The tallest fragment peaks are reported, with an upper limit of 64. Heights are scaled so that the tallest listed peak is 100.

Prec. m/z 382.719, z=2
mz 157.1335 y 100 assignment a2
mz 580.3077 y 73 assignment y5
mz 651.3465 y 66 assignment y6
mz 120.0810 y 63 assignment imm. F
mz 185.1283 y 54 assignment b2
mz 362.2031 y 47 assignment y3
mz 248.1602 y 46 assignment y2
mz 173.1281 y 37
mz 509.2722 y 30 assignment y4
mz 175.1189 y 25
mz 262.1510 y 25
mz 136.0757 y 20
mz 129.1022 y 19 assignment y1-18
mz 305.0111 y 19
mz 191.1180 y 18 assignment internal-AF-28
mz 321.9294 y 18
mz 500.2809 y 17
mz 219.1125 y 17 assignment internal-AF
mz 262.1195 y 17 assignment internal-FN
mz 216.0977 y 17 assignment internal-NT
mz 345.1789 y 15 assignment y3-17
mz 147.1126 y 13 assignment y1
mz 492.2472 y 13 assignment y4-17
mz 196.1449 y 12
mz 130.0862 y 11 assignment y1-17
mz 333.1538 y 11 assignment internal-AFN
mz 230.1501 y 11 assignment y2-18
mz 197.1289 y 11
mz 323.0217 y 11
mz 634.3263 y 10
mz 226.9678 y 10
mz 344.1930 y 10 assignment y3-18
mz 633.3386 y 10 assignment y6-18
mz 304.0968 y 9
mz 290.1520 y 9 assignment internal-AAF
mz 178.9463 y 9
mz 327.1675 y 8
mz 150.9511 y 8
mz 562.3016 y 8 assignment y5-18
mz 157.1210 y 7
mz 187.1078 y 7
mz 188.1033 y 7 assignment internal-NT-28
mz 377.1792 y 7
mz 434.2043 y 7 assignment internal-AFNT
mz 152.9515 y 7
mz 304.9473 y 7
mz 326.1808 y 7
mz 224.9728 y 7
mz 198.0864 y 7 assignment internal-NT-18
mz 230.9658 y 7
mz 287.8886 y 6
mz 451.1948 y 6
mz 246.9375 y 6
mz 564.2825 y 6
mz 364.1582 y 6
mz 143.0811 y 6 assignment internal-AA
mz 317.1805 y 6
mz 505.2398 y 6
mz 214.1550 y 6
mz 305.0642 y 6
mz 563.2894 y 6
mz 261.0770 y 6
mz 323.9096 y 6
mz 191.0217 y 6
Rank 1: LAAFNTK (confident, 99%)
Elemental formula: C35H57N9O10 | Calculated mass: 763.4228 Da | Bond coverage: 6 of 6 | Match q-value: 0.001 | From protein: Uncharacterized protein (PTSG_02304, F2U1T7) | Residues: 594-600 | Species: Salpingoeca rosetta | Order taken from the database: none

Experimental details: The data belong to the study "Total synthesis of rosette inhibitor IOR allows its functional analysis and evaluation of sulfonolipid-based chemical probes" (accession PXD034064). Digestion: trypsin.